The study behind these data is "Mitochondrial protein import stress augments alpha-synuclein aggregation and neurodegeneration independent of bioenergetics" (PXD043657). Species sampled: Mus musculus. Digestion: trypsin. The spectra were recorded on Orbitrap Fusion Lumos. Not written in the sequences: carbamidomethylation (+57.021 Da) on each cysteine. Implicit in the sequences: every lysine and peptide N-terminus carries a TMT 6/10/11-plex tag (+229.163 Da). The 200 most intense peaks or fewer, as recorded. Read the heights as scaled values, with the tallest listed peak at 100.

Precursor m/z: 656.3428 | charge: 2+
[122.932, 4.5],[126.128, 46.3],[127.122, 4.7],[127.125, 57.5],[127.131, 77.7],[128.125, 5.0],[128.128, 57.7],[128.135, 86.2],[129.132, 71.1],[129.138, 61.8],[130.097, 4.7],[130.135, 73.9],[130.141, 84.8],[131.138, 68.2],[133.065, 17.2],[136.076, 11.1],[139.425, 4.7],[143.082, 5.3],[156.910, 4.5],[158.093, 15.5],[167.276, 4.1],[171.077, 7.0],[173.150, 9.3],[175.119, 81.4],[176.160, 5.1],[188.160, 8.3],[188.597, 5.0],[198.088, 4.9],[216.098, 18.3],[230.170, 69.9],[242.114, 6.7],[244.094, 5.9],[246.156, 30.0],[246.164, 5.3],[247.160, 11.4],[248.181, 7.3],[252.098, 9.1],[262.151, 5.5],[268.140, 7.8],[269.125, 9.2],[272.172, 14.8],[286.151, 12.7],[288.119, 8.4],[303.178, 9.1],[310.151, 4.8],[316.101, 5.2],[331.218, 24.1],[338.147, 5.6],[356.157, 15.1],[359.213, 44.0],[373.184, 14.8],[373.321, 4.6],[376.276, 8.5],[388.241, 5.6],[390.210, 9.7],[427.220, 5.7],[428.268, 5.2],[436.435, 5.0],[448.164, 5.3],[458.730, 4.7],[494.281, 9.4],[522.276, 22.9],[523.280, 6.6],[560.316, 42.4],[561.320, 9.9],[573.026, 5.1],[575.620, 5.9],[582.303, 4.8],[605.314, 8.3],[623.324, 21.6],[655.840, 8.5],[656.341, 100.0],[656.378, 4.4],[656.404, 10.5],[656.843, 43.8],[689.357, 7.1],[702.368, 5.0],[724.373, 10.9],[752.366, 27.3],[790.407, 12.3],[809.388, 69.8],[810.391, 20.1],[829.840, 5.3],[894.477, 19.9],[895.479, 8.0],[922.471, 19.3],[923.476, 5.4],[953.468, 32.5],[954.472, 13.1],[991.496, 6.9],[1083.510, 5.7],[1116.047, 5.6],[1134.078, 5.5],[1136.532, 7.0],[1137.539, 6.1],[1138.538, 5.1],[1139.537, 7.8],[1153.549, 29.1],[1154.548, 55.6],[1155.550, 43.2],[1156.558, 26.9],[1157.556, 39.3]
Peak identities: 126.128 reporter ion | 127.122 reporter ion | 127.125 reporter ion | 127.131 reporter ion | 128.125 reporter ion | 128.128 reporter ion | 128.135 reporter ion | 129.132 reporter ion | 129.138 reporter ion | 130.135 reporter ion | 130.141 reporter ion | 131.138 reporter ion | 136.076 immonium Y | 158.093 y(1)-17 | 175.119 y(1) | 198.088 internal-SQ-18 | 216.098 internal-SQ | 230.170 cleaved tag | 286.151 y(2)-17 | 288.119 internal-TEG | 303.178 y(2) | 331.218 a(1) | 359.213 b(1) | 373.184 y(3)-17 | 390.210 y(3) | 494.281 a(2) | 522.276 b(2) | 523.280 b(2) 13C | 560.316 y(5) | 561.320 y(5) 13C | 605.314 b(3)-18 | 623.324 b(3) | 656.341 precursor^2+ | 656.843 precursor^2+ 13C | 689.357 y(6) | 724.373 a(4) | 752.366 b(4) | 790.407 y(7) | 809.388 b(5) | 810.391 b(5) 13C | 894.477 a(6) | 895.479 a(6) 13C | 922.471 b(6) | 923.476 b(6) 13C | 953.468 y(8) | 954.472 y(8) 13C | 991.496 b(7)-18
First choice: EYTEGISQR, 99%
Modified residues: only the fixed ones
Chemical formula: C53[13C]4H91N14[15N]O20
Error: +3.1 ppm
Cleavages seen: 8 of 8
From protein: Mitochondrial fission factor (Mff, Q6PCP5)
Residues: 12-20
Species: Mus musculus